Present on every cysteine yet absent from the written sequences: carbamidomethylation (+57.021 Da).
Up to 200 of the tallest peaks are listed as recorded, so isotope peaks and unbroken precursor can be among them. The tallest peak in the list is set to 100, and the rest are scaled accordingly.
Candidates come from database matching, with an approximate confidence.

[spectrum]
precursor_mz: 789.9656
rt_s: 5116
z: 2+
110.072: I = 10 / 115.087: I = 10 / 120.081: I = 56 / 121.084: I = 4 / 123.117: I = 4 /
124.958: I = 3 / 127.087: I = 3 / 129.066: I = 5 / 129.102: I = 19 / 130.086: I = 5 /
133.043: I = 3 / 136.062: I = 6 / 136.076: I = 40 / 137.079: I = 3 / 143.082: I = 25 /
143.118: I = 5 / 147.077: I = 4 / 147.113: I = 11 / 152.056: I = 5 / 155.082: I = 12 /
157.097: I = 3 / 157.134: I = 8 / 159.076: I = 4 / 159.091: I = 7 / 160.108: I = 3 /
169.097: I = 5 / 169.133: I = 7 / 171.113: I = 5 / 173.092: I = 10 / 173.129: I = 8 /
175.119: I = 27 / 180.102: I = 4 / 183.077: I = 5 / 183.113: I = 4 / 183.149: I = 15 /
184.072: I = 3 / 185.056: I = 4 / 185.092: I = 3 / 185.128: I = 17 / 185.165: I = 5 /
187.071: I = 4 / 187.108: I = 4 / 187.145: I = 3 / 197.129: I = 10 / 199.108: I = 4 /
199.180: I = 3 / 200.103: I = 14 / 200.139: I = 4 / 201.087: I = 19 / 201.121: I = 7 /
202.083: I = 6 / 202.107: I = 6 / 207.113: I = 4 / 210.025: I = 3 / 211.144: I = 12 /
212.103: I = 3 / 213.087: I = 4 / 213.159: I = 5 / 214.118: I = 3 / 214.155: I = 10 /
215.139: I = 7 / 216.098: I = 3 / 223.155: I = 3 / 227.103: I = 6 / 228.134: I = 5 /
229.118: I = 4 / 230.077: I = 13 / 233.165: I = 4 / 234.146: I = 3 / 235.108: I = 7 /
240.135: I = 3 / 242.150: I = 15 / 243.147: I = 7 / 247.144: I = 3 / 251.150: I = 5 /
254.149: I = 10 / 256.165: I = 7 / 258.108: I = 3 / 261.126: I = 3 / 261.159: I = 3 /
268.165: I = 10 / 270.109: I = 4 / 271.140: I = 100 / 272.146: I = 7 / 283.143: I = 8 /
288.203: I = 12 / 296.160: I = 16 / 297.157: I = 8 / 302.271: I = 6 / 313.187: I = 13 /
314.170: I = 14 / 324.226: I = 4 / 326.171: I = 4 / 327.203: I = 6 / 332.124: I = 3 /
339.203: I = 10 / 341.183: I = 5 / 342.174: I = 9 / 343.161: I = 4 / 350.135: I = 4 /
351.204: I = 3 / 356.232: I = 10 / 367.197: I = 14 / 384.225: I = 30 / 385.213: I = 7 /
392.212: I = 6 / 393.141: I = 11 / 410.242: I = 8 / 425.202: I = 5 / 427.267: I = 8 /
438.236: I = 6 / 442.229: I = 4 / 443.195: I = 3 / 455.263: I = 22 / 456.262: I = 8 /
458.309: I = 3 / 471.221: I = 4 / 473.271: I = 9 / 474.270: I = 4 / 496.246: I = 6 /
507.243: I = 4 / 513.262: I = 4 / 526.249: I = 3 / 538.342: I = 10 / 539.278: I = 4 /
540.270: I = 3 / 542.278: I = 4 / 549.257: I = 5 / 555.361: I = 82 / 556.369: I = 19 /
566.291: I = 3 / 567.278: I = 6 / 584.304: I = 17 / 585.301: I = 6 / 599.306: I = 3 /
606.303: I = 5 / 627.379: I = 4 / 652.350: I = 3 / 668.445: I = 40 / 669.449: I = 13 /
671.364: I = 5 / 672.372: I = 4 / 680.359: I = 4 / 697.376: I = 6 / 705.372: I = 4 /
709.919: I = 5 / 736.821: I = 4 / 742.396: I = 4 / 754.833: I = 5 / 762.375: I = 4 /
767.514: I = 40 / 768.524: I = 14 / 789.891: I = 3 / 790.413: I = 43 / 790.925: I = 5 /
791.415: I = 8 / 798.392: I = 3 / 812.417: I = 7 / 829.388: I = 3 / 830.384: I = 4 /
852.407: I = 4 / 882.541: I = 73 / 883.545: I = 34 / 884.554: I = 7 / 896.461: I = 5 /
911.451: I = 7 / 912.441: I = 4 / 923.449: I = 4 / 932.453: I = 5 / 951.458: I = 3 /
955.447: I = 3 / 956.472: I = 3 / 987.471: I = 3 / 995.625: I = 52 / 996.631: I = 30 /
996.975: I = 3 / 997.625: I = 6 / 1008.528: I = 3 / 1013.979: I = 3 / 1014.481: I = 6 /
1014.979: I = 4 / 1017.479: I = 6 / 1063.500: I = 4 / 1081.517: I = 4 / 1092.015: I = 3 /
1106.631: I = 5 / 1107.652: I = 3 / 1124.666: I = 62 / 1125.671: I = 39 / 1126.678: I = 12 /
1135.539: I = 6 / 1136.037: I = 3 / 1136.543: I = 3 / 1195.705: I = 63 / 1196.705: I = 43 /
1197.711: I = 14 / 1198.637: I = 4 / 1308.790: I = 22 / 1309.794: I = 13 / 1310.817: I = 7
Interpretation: AAQLAELDVIPAVIR (confidence 99%)
Molecular formula: C71H123N19O21
Monoisotopic mass: 1577.9141 Da
Matched intensity: 59%
Bond coverage: 12 of 14
Precursor neutral mass: 1577.917 Da
Order taken from the database: A12-V13
Fragment ions: {"115.087": "a2", "143.082": "b2", "143.118": "int. AV-CO", "157.134": "int. LA-CO", "169.097": "int. PA", "171.113": "int. AV", "173.092": "int. AE-CO", "175.119": "y1", "183.077": "int. AE-H2O", "183.149": "int. IP-CO", "185.128": "int. LA", "185.165": "int. VI-CO", "200.103": "int. AQ", "201.087": "int. AE", "201.121": "int. LD-CO", "211.144": "int. IP", "213.159": "int. VI", "214.155": "int. QL-CO", "229.118": "int. LD", "242.150": "int. QL", "243.147": "a3", "268.165": "int. PAV", "271.140": "b3", "272.146": "b3+i", "288.203": "y2", "296.160": "int. LAE-H2O", "313.187": "int. AQL", "314.170": "int. LAE", "356.232": "a4", "367.197": "b4-NH3", "384.225": "b4", "427.267": "a5", "438.236": "b5-NH3", "442.229": "int. QLAE", "455.263": "b5", "458.309": "y4", "555.361": "y5", "556.369": "y5+i", "566.291": "b6-H2O", "567.278": "b6-NH3", "584.304": "b6", "668.445": "y6", "669.449": "y6+i", "680.359": "b7-NH3", "709.919": "y13-H2O²⁺", "767.514": "y7", "812.417": "b8", "882.541": "y8", "883.545": "y8+i", "884.554": "y8+2i", "995.625": "y9", "996.631": "y9+i", "1124.666": "y10", "1125.671": "y10+i", "1126.678": "y10+2i", "1195.705": "y11", "1196.705": "y11+i", "1197.711": "y11+2i", "1308.790": "y12", "1309.794": "y12+i"}

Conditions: Proteins were cut into peptides with trypsin. Measured on Q Exactive HF-X (HCD).